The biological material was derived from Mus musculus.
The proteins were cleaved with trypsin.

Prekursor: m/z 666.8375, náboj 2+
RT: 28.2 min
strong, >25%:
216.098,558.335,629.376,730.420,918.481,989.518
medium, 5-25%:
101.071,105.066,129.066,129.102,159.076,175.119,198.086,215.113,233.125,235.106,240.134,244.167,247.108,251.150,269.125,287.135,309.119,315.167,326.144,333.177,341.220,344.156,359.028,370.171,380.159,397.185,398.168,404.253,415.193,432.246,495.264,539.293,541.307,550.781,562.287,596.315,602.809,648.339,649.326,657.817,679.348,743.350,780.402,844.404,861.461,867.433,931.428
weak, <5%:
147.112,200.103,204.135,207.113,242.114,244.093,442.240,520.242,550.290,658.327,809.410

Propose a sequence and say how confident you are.
GASQAGMTAPGTKR
Confidence in the match: very strong, 99%

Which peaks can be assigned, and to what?
y1+ +R (175.12), y5+ (558.34), y6+ +A (629.38), y7+ +T (730.42), y8+ +M (861.46), y9+ +G (918.48), y10+ +A (989.52), y10++ (495.26), y12++ +SQ (602.81), b2+ +GA (129.07), b3+ +S (216.10), b4+ +Q (344.16), b5+ +A (415.19), y5-NH3+ (541.31), y11-H2O++ (550.29), y11-NH3++ (550.78), b3-H2O+ (198.09), b4-H2O+ (326.14), b5-H2O+ (397.19), b5-NH3+ (398.17), a2+ (101.07), precursor-NH3++ (658.33), int(AS) (159.08), int(QA) (200.10), int(ASQ-H2O) (269.13), int(ASQ) (287.14)